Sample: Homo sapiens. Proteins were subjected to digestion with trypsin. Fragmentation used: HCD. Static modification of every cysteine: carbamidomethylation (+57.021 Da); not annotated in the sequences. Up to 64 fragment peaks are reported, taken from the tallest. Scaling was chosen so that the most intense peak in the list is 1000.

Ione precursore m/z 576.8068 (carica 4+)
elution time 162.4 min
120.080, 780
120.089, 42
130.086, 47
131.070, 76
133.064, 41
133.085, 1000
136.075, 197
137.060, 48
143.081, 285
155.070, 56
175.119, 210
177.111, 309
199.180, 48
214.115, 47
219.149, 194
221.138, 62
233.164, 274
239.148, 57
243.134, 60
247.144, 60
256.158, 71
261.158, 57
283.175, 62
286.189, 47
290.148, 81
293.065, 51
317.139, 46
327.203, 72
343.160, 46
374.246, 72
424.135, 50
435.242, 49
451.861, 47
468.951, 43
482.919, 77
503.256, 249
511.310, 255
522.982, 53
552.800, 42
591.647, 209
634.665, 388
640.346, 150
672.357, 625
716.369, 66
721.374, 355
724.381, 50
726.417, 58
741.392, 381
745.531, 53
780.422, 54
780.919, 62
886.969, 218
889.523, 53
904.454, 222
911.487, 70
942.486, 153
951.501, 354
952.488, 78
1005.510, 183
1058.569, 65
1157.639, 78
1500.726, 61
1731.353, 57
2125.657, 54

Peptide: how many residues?
It has 19 residues.

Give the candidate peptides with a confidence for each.
(+43.01)-VFLENVIRDAVTYTEHAKR, 0.99

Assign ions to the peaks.
175.12 y1+
374.25 y3+
511.31 y4+
256.16 y4++
640.35 y5+
741.39 y6+
904.45 y7+
1005.51 y8+
503.26 y8++
552.80 y9++
482.92 y12+++
780.42 y13++
886.97 y15++
591.65 y15+++
951.50 y16++
634.67 y16+++
672.36 y17+++
721.37 y18+++
143.08 b1+
290.15 b2+
286.19 y2-NH3+
724.38 y6-NH3+
942.49 y16-H2O++
233.16 internal FL-CO
243.13 internal LE
261.16 internal FL
327.20 internal NVI
343.16 internal ENV
120.08 imm(F)
136.08 imm(Y)
780.92 y13++ M+1